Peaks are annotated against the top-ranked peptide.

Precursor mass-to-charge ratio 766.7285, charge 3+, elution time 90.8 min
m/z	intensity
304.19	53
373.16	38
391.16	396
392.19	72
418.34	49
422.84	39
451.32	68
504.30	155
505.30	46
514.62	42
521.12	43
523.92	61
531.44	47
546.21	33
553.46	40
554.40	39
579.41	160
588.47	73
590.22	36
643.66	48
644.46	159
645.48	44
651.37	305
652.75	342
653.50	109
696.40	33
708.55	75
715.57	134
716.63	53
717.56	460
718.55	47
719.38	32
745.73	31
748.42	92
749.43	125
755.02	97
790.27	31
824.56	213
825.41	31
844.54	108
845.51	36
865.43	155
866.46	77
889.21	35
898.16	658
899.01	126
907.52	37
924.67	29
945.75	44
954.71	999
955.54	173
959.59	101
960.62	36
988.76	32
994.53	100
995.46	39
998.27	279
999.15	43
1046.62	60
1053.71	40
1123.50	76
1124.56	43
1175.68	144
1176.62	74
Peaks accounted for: y2 at 304.19, y3 at 391.16, y4 at 504.30, y5 at 651.37, y7 at 865.43, y8 at 994.53, y9 at 1123.50, b1 at 418.34, b2 at 531.44, b3 at 644.46, b4 at 715.57, b5 at 844.54, b6 at 959.59, b7 at 1046.62, b8 at 1175.68, b8++ at 588.47, b9++ at 652.75, b10++ at 717.56, b12++ at 824.56, b13++ at 898.16, b14++ at 954.71, b15++ at 998.27, y3-H2O at 373.16, y6-H2O at 748.42, y6-NH3 at 749.43, b8-H2O++ at 579.41, y3 13C at 392.19, y4 13C at 505.30, b3 13C at 645.48, b4 13C at 716.63, b5 13C at 845.51, y7 13C at 866.46, b6 13C at 960.62, y8 13C at 995.46, y9 13C at 1124.56, b8 13C at 1176.62
Candidates:
  [TMTpro]-LLLAEDSEEEVDFLSER [99%]
PTMs: a TMTpro tag on the N-terminus
Elemental formula: C94[13C]7H161N21[15N]2O37
Error: +1.6 ppm
Share of listed intensity explained: 80%
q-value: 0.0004
Order taken from the database: V11-D12, E16-R17

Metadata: Species of origin: Homo sapiens. Sample conditions: material: retina (macular punch inferior to fovea); mixed in multiplex: post-mortem interval 12 h and 18 h, 7 donors; fraction: high pH fraction 20% acetonitrile. Digest: trypsin. Instrument: Orbitrap Eclipse; fragmentation: CID. Expect fragment mass errors of up to 0.5 m/z.